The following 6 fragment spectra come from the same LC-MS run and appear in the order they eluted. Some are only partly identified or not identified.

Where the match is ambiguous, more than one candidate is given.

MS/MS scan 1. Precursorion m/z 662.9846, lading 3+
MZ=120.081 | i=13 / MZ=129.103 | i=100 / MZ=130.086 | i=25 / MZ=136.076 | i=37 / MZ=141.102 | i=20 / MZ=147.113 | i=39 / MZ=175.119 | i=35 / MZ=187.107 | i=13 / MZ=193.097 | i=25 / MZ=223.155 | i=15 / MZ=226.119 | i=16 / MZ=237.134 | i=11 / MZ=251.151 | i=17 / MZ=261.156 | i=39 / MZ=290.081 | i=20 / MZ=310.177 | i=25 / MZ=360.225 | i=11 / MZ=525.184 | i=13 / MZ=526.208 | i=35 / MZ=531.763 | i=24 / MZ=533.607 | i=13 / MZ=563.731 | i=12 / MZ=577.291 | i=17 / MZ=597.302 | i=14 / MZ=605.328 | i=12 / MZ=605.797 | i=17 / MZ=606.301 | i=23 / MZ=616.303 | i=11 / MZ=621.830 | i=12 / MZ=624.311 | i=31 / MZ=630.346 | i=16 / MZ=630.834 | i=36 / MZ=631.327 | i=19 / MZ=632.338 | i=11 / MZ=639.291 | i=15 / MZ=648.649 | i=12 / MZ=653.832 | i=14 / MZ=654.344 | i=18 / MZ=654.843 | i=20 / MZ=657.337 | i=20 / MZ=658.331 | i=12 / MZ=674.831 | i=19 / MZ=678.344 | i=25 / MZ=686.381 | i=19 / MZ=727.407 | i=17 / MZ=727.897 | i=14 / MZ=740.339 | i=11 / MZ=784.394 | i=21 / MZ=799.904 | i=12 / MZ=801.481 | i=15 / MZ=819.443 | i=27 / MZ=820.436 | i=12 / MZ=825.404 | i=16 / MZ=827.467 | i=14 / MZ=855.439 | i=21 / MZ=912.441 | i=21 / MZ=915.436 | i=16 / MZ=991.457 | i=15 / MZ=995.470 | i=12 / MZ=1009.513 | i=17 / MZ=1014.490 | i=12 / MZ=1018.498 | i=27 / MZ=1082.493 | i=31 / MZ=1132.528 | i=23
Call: [Carbamyl]-MDVHITPGTHASEHAVNK 0.99
Molecular formula: C83H131N27O28S; Precursor error: -2.9 ppm; Organism: Homo sapiens; Order taken from the database: M1-D2, P7-T9, S12-A15
Fragment ions: y1-H2O (129.10); y1-NH3 (130.09); y1 (147.11); y2 (261.16); b2 (290.08); y3 (360.23); b4 (526.21); y15^3+ (533.61); y12^2+ (624.31); b5 (639.29); y13^2+ (674.83); b6 (740.34); y7 (784.39); y15^2+ (799.90); y8 (855.44); b9 (995.47); b10 (1132.53)

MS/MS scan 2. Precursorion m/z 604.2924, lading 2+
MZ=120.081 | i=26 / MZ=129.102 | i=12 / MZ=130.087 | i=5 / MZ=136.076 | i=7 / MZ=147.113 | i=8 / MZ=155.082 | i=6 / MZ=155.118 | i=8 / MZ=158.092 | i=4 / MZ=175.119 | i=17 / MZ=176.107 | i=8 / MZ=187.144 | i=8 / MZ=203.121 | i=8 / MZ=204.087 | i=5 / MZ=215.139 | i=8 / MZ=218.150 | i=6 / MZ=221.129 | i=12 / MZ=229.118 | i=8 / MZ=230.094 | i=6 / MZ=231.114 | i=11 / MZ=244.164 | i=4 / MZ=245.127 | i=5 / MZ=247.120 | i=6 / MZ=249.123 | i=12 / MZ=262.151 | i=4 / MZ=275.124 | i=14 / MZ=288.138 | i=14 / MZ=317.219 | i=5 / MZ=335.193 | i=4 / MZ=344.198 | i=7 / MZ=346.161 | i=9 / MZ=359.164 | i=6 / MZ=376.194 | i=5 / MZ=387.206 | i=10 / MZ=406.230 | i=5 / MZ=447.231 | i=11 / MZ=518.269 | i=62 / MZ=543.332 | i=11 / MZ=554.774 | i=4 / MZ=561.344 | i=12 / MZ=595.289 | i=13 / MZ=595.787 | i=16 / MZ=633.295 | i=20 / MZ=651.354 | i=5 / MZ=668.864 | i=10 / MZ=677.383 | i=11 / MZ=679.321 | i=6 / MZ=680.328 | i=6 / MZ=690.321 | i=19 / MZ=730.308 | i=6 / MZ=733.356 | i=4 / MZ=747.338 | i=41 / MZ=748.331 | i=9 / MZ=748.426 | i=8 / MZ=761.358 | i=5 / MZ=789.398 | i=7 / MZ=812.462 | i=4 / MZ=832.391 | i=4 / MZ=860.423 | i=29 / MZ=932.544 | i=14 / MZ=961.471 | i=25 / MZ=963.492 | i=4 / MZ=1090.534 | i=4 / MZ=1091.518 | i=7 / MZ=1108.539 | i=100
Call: [Acetyl]-GFTLNDAANSR 0.90
Molecular formula: C50H78N16O19; Precursor error: +6.1 ppm; Organism: Homo sapiens; Order taken from the database: none
Fragment ions: Imm-F (120.08); y1-NH3 (158.09); y1 (175.12); internal TL-CO (187.14); internal TL (215.14); internal FT-CO (221.13); internal FT-H2O (231.11); y2-NH3 (245.13); internal FT (249.12); y2 (262.15); y3-NH3 (359.16); y3 (376.19); y4 (447.23); y5 (518.27); y10^2+ (554.77); p-H2O^2+ (595.29); p-H2O^2+ iso1 (595.79); y6 (633.30); y7-NH3 (730.31); y7 (747.34); b8 (832.39); y8 (860.42); y9 (961.47); y10-H2O (1090.53); y10-NH3 (1091.52); y10 (1108.54)

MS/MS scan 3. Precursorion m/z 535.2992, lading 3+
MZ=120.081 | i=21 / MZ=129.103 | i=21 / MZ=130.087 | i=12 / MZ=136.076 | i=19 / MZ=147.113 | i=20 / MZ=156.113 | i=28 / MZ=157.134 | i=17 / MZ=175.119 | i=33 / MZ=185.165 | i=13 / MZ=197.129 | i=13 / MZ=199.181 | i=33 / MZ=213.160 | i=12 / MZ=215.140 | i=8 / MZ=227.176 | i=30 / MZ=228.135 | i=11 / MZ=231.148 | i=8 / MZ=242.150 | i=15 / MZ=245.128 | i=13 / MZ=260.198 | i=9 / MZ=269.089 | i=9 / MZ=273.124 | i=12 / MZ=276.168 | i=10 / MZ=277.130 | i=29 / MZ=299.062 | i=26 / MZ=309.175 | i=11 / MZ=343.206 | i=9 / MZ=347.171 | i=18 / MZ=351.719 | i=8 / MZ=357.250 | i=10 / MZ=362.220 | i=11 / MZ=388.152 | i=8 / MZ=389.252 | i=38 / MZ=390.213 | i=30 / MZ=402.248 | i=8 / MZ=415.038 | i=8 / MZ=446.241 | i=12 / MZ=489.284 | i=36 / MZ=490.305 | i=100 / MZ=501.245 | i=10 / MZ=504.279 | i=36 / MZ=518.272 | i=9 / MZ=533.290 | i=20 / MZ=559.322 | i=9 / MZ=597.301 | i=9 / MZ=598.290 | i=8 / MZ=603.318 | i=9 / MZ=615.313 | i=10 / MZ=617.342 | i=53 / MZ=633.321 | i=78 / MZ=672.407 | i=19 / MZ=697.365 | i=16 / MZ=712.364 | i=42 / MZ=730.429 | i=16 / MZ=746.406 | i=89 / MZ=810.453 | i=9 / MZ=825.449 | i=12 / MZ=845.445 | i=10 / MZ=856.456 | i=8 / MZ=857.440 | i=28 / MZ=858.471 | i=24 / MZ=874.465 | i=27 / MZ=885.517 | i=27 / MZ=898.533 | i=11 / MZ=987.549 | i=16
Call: [Acetyl]-AYIVQLQIEDLTR 0.90
Molecular formula: C72H118N18O23; Precursor error: +8.7 ppm; Organism: Homo sapiens; Order taken from the database: A1-Q5
Fragment ions: Imm-Y (136.08); y1 (175.12); y2 (276.17); y3 (389.25); y4 (504.28); y5-H2O (615.31); y5 (633.32); y6 (746.41); y7-H2O (856.46); y7-NH3 (857.44); b7 (858.47); y7 (874.47); y8 (987.55)

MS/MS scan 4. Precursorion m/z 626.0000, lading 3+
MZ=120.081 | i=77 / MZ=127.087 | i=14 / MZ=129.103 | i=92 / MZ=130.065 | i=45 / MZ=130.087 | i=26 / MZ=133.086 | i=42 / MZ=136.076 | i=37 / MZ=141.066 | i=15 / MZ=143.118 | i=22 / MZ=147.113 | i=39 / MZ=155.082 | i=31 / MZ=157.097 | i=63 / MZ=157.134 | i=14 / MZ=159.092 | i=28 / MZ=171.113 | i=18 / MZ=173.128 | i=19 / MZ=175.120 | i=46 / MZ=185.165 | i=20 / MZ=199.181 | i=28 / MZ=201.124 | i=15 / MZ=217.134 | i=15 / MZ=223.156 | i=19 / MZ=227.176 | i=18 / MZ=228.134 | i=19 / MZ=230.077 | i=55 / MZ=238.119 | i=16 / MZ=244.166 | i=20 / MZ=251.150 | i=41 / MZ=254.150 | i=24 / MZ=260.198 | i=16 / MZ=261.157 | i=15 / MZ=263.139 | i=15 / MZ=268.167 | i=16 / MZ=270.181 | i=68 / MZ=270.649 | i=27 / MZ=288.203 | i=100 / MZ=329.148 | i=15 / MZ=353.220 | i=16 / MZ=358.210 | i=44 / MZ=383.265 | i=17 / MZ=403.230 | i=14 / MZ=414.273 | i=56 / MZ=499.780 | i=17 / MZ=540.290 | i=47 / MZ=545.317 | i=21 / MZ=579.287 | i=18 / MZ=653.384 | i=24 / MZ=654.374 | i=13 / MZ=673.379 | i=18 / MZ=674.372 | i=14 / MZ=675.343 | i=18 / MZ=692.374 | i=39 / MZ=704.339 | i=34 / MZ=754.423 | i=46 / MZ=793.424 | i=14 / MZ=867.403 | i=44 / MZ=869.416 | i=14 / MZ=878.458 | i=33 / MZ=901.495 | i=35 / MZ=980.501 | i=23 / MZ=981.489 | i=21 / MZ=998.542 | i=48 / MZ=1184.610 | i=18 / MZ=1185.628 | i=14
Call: NN[Deamidated]VLHLWPFTIHDLR 0.55 or N[Deamidated]NVLHLWPFTIHDLR 0.40
Same sequence; the site is what is uncertain.
Fragment ions for the first candidate: Imm-F (120.08); Imm-W (159.09); y1 (175.12); b2 (230.08); y4^2+ (270.65); y2 (288.20); b3 (329.15); y3 (403.23); y8^2+ (499.78); y4 (540.29); b5 (579.29); y5 (653.38); b6-H2O (674.37); b6-NH3 (675.34); b6 (692.37); y6 (754.42); b7 (878.46); y7 (901.50); y8 (998.54); y9 (1184.61)

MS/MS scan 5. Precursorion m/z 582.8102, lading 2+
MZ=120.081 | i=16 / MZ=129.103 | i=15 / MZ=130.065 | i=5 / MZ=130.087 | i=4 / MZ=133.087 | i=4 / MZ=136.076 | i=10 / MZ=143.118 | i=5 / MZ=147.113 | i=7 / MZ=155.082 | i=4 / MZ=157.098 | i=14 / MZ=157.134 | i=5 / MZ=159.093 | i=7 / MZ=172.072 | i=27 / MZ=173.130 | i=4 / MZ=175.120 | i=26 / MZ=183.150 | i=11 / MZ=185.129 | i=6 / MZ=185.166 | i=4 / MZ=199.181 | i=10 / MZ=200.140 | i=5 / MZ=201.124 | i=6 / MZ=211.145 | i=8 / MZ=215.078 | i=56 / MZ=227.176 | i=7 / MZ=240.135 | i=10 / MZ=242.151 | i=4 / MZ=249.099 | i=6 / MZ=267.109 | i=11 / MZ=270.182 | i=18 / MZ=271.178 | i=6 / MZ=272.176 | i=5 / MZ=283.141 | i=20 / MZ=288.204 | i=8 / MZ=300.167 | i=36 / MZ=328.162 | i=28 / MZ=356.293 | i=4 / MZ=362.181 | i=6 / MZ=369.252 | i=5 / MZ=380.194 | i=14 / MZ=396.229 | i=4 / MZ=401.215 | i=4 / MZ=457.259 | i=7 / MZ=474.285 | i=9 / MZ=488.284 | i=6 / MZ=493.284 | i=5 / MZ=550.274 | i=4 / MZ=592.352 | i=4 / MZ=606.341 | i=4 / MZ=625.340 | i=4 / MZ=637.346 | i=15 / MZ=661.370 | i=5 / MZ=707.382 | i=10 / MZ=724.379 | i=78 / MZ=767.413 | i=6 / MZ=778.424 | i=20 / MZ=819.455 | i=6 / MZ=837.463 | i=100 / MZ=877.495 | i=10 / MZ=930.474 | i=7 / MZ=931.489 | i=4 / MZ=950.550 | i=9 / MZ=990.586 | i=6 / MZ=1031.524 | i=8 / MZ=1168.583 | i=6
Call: [Carbamyl]-GNILSYWIR 0.99
Molecular formula: C54H81N15O14; Precursor error: -2.5 ppm; Organism: Homo sapiens; Order taken from the database: G1-N2
Fragment ions: Imm-Y (136.08); Imm-W (159.09); internal LS-CO (173.13); y1 (175.12); internal IL-CO (199.18); internal LS (201.12); b2 (215.08); internal IL (227.18); y2-NH3 (271.18); y2 (288.20); a3 (300.17); b3 (328.16); y3-NH3 (457.26); y3 (474.29); y4 (637.35); y5 (724.38); y6-H2O (819.46); y6 (837.46); y7 (950.55)

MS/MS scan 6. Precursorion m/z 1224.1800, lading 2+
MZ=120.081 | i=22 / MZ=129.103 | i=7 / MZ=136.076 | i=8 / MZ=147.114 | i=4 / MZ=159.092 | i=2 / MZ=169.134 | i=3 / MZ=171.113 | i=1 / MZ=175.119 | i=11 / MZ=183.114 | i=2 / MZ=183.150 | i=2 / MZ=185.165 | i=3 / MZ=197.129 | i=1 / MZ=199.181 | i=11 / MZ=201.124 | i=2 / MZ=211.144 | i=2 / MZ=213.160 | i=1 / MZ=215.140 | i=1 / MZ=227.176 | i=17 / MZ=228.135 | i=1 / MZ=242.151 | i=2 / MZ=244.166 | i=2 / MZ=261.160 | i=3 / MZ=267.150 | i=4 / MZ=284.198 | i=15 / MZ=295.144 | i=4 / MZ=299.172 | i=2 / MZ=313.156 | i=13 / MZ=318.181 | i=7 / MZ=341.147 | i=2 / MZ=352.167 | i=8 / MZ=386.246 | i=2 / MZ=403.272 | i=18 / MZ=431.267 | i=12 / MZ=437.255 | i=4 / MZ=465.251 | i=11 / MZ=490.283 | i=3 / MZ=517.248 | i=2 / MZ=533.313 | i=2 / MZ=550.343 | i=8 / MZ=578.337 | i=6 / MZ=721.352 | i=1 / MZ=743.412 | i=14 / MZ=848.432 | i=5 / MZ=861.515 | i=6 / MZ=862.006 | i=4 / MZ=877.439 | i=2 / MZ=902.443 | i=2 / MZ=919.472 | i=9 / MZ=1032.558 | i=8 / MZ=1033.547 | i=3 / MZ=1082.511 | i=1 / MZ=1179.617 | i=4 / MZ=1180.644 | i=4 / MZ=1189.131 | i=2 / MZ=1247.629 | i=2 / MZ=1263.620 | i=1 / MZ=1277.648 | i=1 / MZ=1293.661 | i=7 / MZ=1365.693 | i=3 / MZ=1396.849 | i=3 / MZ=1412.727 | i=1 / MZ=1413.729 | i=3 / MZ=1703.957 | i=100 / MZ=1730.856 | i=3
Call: [Carbamyl]-KGLHHKILLANFLAQTEALMR 0.90
Molecular formula: C110H183N33O28S; Precursor error: -7.2 ppm; Organism: Homo sapiens; Order taken from the database: K1-K6, I7-A10, Q15-E17, A18-M20
Fragment ions: Imm-F (120.08); internal GL (171.11); y1 (175.12); internal IL-CO (199.18); internal IL (227.18); internal FL (261.16); internal LAN (299.17); y4 (490.28); y7 (848.43); y8-NH3 (902.44); y8 (919.47); y9 (1032.56); y10 (1179.62); y11 (1293.66); y15 (1703.96)

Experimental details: Taxonomy: Homo sapiens. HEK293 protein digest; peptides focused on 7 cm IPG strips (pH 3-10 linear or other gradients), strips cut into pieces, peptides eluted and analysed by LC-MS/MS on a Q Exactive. Cleavage enzyme: trypsin. The data were collected using HCD fragmentation.